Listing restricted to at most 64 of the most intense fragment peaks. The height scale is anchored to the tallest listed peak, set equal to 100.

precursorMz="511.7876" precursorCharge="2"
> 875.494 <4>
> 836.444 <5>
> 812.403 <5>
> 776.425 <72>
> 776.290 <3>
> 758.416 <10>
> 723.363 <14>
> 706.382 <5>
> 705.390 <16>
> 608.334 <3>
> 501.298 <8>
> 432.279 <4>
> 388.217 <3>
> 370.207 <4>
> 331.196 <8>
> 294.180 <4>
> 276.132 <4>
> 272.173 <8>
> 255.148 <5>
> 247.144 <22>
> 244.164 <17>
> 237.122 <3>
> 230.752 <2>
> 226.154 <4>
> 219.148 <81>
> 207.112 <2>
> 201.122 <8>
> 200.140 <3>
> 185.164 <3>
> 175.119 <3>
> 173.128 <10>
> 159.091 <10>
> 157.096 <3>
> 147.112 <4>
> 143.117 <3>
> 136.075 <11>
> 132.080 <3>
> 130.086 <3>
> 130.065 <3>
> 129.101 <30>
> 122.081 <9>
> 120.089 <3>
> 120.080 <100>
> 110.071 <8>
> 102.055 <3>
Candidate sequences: {"FVAGFIGSPK": 0.99}
PTMs: none | Calculated monoisotopic mass: 1021.5597 Da | Mass error: +1.0 ppm | Bonds covered: 8 of 9 | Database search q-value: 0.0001 | Source protein: Maltose/maltodextrin import ATP-binding protein MalK (malK, Q9KL04) | Protein's organism: Vibrio cholerae | Precursor neutral mass: 1021.561 Da | Residues the ladder does not order: G4-F5
Fragment assignments: {"imm(F)": 120.080, "a2": 219.148, "y8": 776.425, "y1-H2O": 129.101, "b2": 247.144, "y2": 244.164, "y7": 705.390, "y8-H2O": 758.416, "y5": 501.298, "y3": 331.196, "int AGF": 276.132, "y2-H2O": 226.154, "y4-H2O": 370.207, "y9": 875.494, "y1": 147.112, "y4": 388.217, "y1-NH3": 130.086}

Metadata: The specimen is from Vibrio cholerae O1 biovar El Tor str. N16961. Digestion: trypsin. These are HCD spectra acquired on Q Exactive Plus.